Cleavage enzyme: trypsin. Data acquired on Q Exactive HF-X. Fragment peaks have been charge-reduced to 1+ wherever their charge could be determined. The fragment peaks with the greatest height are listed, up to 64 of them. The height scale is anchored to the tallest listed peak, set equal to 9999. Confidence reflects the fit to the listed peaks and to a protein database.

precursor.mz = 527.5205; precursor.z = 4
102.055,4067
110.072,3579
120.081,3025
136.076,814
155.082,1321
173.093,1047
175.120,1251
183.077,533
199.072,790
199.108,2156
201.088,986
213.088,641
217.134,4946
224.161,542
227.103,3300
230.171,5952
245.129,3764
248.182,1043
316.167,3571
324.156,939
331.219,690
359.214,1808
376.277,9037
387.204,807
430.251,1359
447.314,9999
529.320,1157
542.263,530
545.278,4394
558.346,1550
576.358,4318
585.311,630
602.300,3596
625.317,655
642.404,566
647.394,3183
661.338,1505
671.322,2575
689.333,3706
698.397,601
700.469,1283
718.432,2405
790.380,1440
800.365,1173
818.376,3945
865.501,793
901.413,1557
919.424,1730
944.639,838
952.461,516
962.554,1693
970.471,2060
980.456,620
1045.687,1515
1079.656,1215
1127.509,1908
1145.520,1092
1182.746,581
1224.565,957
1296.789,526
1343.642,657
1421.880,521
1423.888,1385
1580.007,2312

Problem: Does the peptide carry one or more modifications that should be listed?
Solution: Yes, the peptide has a TMT 6/10/11-plex tag on the N-terminus and a TMT 6/10/11-plex tag on K16.

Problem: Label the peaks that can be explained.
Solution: y1 +K(+229.16) 376.277 | y2 +A 447.314 | y2++ 224.161 | y3 +E 576.358 | y4 +A 647.394 | y5 +A 718.432 | y6 +F 865.501 | y7 +P 962.554 | b1 +(+229.16)-E 359.214 | b2 +A 430.251 | b3 +D 545.278 | b4 +G 602.300 | b5 +S 689.333 | b6 +E 818.376 | b7 +T 919.424 | b9 +PE 1145.520 | y3-H2O 558.346 | b5-H2O 671.322 | b6-H2O 800.365 | b7-H2O 901.413 | b9-H2O 1127.509 | b10-H2O 1224.565 | a1 331.219 | a5 661.338 | a6 790.380 | int. AE-CO 173.093 | int. AE-H2O 183.077 | int. TP 199.108 | int. AE 201.088 | int. PF-CO 217.134 | int. PE 227.103 | int. PF 245.129 | int. PFA 316.167 | int. PEP 324.156 | int. PFAA 387.204 | int. PEPFA 542.263 | imm. E 102.055 | imm. F 120.081 | intact tag 230.171

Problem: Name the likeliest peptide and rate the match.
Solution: (+229.16)-EADGSETPEPFAAEAK(+229.16)
Match confidence: very high